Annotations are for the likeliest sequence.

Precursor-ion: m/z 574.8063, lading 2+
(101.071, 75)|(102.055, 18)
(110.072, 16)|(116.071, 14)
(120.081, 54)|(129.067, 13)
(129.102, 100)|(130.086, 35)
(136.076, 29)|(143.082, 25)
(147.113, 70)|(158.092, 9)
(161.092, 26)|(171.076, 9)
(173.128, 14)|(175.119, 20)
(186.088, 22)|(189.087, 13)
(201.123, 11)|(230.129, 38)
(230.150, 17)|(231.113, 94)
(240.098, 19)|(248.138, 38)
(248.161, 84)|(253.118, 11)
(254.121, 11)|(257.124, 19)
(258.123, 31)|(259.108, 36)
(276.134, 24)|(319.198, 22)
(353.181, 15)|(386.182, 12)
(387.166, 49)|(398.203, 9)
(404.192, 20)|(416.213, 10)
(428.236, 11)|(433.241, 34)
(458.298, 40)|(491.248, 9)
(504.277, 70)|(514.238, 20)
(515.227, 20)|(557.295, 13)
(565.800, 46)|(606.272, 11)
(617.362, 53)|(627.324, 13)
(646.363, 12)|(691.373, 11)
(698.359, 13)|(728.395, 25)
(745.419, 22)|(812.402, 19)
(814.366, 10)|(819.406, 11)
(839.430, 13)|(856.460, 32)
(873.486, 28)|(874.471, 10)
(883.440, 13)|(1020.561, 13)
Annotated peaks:
147.113 → y1 +K
248.161 → y2 +T
319.198 → y3 +A
433.241 → y4 +N
504.277 → y5 +A
617.362 → y6 +L
745.419 → y7 +Q
873.486 → y8 +Q
276.134 → b2 +QF
404.192 → b3 +Q
129.102 → y1-H2O
130.086 → y1-NH3
230.150 → y2-H2O
416.213 → y4-NH3
728.395 → y7-NH3
856.460 → y8-NH3
428.236 → y8-H2O++
258.123 → b2-H2O
259.108 → b2-NH3
386.182 → b3-H2O
387.166 → b3-NH3
514.238 → b4-H2O
515.227 → b4-NH3
627.324 → b5-H2O
698.359 → b6-H2O
812.402 → b7-H2O
883.440 → b8-H2O
101.071 → a1
248.138 → a2
565.800 → p-H2O++
158.092 → internal-AN-CO
186.088 → internal-AN
257.124 → internal-QQ
120.081 → immonium F
Peptide call: QFQQLANATK
Conf.: 99%
Mods: none; Theoretical neutral mass: 1147.5986 Da; Bond coverage: 8 of 9; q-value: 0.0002; Residues the ladder does not order: Q1-F2

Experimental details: Sample: Drosophila melanogaster. The proteins had been digested by trypsin. For these measurements the instrument was Q Exactive and fragmentation was done by HCD.